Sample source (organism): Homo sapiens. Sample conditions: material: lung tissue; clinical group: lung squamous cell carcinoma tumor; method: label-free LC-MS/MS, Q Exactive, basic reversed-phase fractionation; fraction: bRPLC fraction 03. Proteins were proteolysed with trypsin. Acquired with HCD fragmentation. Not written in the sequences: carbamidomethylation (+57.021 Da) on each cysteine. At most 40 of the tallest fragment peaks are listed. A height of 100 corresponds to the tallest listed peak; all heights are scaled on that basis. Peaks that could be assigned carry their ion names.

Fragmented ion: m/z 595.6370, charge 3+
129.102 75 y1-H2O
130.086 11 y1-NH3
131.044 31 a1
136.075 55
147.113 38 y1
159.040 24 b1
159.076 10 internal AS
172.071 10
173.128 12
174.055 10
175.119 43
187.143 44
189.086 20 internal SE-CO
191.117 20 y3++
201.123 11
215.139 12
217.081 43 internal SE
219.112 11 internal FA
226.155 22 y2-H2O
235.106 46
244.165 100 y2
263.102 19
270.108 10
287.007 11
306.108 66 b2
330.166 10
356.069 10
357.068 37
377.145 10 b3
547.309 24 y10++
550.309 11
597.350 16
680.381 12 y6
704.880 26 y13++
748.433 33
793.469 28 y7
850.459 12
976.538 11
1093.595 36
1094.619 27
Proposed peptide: [Carbamyl]-DFASEVSNVLNKGHPK (prob. 0.99)
PTMs: carbamylation on the N-terminus | Formula: C77H121N23O26 | Precursor error: +2.2 ppm | Share of listed intensity explained: 54% | Protein match: Signal transducing adapter molecule 1 (STAM, Q92783) | Residues whose order the peaks leave open: S4-V6, S7-V9, N11-G13